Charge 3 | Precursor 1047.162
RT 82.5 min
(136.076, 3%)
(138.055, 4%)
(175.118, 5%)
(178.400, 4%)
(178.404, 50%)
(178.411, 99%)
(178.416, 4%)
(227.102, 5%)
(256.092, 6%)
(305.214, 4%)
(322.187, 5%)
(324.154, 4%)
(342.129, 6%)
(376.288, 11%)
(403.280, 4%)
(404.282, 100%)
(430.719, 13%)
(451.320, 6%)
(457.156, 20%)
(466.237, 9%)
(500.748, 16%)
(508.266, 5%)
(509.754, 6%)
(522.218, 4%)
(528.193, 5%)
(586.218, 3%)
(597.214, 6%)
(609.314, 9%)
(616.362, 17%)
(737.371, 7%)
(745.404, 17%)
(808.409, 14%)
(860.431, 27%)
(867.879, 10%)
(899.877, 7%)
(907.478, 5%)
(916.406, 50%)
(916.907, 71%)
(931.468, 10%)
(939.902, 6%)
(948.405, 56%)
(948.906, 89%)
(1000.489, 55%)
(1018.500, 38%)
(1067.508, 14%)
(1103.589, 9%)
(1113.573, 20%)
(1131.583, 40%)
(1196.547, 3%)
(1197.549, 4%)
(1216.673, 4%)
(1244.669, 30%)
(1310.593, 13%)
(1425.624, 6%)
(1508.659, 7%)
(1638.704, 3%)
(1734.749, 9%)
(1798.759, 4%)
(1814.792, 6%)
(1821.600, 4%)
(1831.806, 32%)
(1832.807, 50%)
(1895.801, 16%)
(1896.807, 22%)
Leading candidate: (tmtpro)-VPDEDASLIPPEM(ox)DNEC(cam)VAQTWFR
Assignment confidence: almost certain
Could also be: none found
PTMs: a TMTpro tag on the N-terminus, oxidation on M13 and carbamidomethylation on C17
Matched intensity: 79%
Organism: Homo sapiens
Neutral mass: 3138.464 Da
Order not fixed by the main ion series: P2-D3, P11-M13
What each peak is: 175.118 y1+, 322.187 y2+, 508.266 y3+, 609.314 y4+, 737.371 y5+, 808.409 y6+, 907.478 y7+, 1067.508 y8+, 1196.547 y9+, 1310.593 y10+, 1425.624 y11+, 1798.759 y14+, 899.877 y14++, 1895.801 y15+, 948.405 y15++, 404.282 b1+, 616.362 b3+, 745.404 b4+, 860.431 b5+, 931.468 b6+, 1018.500 b7+, 1131.583 b8+, 1244.669 b9+, 1508.659 y12-CH4SO+, 1734.749 y14-CH4SO+, 867.879 y14-CH4SO++, 1831.806 y15-CH4SO+, 916.406 y15-CH4SO++, 1000.489 b7-H2O+, 1113.573 b8-H2O+, 376.288 a1+, 1103.589 a8+, 1216.673 a9+, 227.102 PE internal, 324.154 PPE internal, 342.129 PDE internal, 457.156 PDED internal, 528.193 PDEDA internal, 586.218 PPEM(ox)D internal, 305.214 cleaved tag, 916.907 y15-CH4SO++ M+1, 948.906 y15++ M+1, 1197.549 y9+ M+1, 1832.807 y15-CH4SO+ M+1, 1896.807 y15+ M+1

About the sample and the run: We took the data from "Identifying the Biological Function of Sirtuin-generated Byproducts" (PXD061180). Sample species: Homo sapiens. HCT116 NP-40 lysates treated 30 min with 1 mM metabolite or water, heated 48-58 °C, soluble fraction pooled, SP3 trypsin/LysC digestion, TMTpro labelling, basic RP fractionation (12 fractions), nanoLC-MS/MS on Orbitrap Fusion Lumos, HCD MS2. Sample conditions: strain: HCT116; material: cell lysate; extract: soluble fraction after 48-58 °C heat gradient; multiplexed treatments: water control, O-acetyl-ADP-ribose, ADP-ribose, nicotinamide, NAD, AMP (1 mM each). Protease used: trypsin. Fragmentation was carried out by HCD, with Orbitrap Fusion Lumos as the instrument.